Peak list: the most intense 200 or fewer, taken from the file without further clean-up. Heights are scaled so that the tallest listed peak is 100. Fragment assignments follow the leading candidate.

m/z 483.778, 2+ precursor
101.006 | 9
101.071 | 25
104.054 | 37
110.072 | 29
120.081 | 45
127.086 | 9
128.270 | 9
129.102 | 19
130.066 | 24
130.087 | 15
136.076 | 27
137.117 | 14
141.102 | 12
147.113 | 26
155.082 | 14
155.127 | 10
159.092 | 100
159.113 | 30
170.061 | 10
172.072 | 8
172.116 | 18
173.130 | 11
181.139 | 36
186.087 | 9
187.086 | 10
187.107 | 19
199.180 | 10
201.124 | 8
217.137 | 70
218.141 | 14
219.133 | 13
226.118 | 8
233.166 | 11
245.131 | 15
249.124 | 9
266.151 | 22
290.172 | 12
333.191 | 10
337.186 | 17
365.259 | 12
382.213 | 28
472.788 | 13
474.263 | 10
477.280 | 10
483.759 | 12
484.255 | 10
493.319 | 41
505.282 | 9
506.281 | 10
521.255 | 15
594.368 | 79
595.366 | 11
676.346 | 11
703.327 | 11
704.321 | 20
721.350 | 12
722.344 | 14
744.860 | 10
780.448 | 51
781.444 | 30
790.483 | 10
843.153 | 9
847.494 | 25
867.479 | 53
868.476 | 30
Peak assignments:
mz,ion
101.071,immonium Q
159.092,immonium W
159.113,a2
181.139,y1
187.107,b2
365.259,y3
382.213,y6-NH3^2
493.319,y4
594.368,y5
595.366,y5 iso1
780.448,y6
781.444,y6 iso1
867.479,y7
868.476,y7 iso1
Leading candidate: VSWTQALR(+6) [almost certain]
Formula: C37[13C]6H69N13O12; Calculated monoisotopic mass: 965.5390 Da; Intensity explained: 41%; Cleavages seen: 6 of 7; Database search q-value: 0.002; Protein's organism: Homo sapiens; Precursor neutral mass: 965.541 Da; Order not fixed by the main ion series: A6-L7

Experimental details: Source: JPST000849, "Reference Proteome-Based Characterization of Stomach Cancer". The sample derives from Homo sapiens. The sample: strain: SNU-1; material: cells; health: stomach cancer; fraction: fraction 7. Proteins were digested with trypsin. Recorded with HCD fragmentation (instrument: Q Exactive).